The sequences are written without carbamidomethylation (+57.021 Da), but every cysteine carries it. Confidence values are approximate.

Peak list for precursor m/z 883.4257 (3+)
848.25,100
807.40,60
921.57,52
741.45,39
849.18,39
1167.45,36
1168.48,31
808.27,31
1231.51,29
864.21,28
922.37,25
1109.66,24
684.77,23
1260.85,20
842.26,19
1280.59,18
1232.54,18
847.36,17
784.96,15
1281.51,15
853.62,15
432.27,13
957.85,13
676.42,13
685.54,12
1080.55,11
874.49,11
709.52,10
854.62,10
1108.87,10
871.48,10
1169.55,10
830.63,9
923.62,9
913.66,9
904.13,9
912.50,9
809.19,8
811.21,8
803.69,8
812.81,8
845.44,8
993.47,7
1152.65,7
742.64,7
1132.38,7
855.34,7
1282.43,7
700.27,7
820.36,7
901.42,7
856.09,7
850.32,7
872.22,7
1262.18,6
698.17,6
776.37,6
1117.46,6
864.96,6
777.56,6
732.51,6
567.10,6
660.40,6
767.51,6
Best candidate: KDTFNESPNVVHLSSADPYDSGLR
Certainty: 99%
Other possibilities: n/a
Mods: none
Formula: C114H174N32O41
Monoisotopic mass: 2647.2514 Da
Backbone bonds with an ion: 11 of 23
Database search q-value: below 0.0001
Source protein: S-methyl-5'-thioadenosine phosphorylase (mtnP, A0AAC9QUW0)
Location: 115-138
Species: Eubacterium limosum
Precursor neutral mass: 2647.255 Da
Order taken from the database: D2-E6, S7-V10, P18-D20, S21-R24
Peaks accounted for:
  432.27 y4
  807.40 y7
  922.37 y8
  993.47 y9
  1080.55 y10
  1167.45 y11
  1280.59 y12
  709.52 y13++
  957.85 y18++
  1260.85 y23++
  1132.38 b10
  1231.51 b11
  684.77 b12++
  741.45 b13++
  784.96 b14++
  864.21 b16++
  921.57 b17++
  1108.87 b20++
  700.27 y13-H2O++
  901.42 b8-H2O
  732.51 b13-H2O++
  912.50 b17-H2O++
  808.27 y7 iso1
  1168.48 y11 iso1
  1232.54 b11 iso1
  1281.51 y12 iso1

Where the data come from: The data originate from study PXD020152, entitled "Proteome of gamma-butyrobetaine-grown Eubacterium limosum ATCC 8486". Taxon: Eubacterium limosum. Experimental condition: strain: ATCC 8486; genome: CP019962.1; material: cells; treatment: gamma-butyrobetaine as growth substrate; dose: 50 mM; medium: defined anaerobic low salt medium. The protein sample was treated with trypsin for digestion. The measurements were made on Orbitrap Fusion. MS2 resolution: low (0.5 m/z tolerance).